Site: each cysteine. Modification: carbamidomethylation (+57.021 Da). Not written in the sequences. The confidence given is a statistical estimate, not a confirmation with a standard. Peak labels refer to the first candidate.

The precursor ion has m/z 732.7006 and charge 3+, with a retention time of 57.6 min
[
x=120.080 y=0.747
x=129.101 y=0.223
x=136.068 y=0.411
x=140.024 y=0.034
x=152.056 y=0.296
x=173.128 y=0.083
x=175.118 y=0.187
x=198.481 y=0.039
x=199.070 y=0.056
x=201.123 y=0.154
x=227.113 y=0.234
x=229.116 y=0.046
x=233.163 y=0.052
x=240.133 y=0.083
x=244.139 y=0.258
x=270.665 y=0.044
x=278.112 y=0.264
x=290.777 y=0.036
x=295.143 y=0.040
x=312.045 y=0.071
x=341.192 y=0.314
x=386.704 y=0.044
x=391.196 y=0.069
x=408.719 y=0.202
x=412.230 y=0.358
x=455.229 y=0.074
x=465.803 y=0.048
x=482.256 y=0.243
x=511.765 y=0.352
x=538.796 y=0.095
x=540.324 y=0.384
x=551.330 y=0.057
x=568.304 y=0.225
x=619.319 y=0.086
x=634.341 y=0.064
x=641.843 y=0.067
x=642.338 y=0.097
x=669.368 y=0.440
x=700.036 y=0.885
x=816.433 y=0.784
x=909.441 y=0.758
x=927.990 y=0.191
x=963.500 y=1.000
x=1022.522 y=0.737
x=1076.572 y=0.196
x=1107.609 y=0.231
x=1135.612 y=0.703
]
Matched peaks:
175.118 y1 +R
244.139 b2 +SR
341.192 b3 +P
551.330 b5 +PL
909.441 b8 +QDD
455.229 b8^2
1022.522 b9 +L
511.765 b9^2
1135.612 b10 +L
568.304 b10^2
641.843 b11^2 +F
927.990 b16^2
412.230 y4-H3PO4
540.324 y5-H3PO4
270.665 y5-H3PO4^2
669.368 y6-H3PO4
816.433 y7-H3PO4
408.719 y7-H3PO4^2
963.500 y8-H3PO4
482.256 y8-H3PO4^2
1076.572 y9-H3PO4
538.796 y9-H3PO4^2
227.113 b2-NH3
1107.609 a10
700.036 p-H3PO4^3
201.123 internal DL-CO
229.116 internal DL
295.143 internal FF
120.080 immonium F
Call: SRPPLQDDLLFFEKAPS[Phospho]R (firm)
PTMs: phosphorylation on S17; Formula: C96H151N26O31P; Share of listed intensity explained: 83%; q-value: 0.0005; Measured neutral mass: 2195.080 Da

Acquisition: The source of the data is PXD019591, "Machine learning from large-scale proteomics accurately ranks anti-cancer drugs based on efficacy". Organism of origin: Homo sapiens. Recorded for this sample: material: cancer cell line. The proteins underwent trypsin digestion. Measurements were performed with Q Exactive Plus as the instrument.